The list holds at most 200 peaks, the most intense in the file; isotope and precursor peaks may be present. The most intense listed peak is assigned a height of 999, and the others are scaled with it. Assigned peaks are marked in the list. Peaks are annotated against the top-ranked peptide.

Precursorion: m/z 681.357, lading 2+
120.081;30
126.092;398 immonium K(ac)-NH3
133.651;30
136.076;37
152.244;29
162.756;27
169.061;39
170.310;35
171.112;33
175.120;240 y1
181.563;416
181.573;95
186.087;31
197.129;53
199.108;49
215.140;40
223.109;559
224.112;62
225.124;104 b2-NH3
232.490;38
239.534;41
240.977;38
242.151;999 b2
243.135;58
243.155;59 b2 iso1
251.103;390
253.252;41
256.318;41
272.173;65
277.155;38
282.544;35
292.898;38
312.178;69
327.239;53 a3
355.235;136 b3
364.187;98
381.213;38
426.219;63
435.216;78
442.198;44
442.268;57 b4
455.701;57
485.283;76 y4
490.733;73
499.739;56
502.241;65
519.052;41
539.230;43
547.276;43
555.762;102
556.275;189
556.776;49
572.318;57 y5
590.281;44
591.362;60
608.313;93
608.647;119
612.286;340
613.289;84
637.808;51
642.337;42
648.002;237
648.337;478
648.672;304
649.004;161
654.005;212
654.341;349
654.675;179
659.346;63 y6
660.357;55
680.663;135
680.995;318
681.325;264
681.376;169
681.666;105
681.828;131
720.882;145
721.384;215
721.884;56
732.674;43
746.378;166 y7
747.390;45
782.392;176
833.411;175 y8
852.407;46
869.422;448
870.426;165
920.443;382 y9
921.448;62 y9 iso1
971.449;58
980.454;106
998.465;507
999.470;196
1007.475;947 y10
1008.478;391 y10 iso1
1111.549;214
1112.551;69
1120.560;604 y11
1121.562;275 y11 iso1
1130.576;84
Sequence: AK[Acetyl]ISSSSSSPNVR
Estimated probability: 0.98
PTMs: acetylation on K2
Calculated monoisotopic mass: 1360.6947 Da
Explained intensity: 34%
Bonds covered: 9 of 12
Protein match: Protein HOS4 (HOS4, P40480)
Taxon: Saccharomyces cerevisiae
Measured neutral mass: 1360.699 Da
Residues the ladder does not order: A1-K2, P10-V12

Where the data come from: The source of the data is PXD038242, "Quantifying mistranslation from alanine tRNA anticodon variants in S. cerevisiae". Species of origin: Saccharomyces cerevisiae. Sample conditions: material: cells; medium: medium lacking leucine and uracil. Enzyme used for proteolysis: trypsin. MS/MS on Orbitrap Eclipse, fragmentation by HCD.